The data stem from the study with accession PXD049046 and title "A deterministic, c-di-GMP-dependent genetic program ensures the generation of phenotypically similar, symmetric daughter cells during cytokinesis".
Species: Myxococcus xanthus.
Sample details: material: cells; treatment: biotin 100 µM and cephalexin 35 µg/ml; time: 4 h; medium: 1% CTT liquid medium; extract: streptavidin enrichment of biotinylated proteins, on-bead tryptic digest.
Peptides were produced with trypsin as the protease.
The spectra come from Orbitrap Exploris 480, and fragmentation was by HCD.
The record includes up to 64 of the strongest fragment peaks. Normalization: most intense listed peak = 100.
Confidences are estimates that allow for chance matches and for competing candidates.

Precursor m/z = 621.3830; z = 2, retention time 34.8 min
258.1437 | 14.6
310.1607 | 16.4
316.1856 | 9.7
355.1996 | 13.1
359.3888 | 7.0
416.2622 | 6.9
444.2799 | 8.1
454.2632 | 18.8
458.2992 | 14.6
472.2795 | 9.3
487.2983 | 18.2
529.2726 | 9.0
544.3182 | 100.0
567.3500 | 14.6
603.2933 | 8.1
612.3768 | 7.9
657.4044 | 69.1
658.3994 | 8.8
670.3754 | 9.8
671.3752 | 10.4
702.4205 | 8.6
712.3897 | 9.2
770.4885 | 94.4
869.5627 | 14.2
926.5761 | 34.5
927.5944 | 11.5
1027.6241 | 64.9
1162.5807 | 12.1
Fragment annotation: 258.1437 TGV internal | 316.1856 b3 | 355.1996 b4-H2O | 416.2622 y4 | 444.2799 a5 | 454.2632 b5-H2O | 472.2795 b5 | 487.2983 y5 | 544.3182 y6 | 567.3500 b6-H2O | 612.3768 prec-H2O++ | 657.4044 y7 | 770.4885 y8 | 869.5627 y9 | 926.5761 y10 | 1027.6241 y11
ID: TLTGVLLGAALGR (99%)
Mods: none | Calculated mass: 1240.7503 Da | Precursor mass error: +0.9 ppm | Share of listed intensity explained: 80% | Bond coverage: 8 of 12 | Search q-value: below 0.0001 | Organism: Myxococcus xanthus | Stretches of unproven order: T1-L2, A10-R13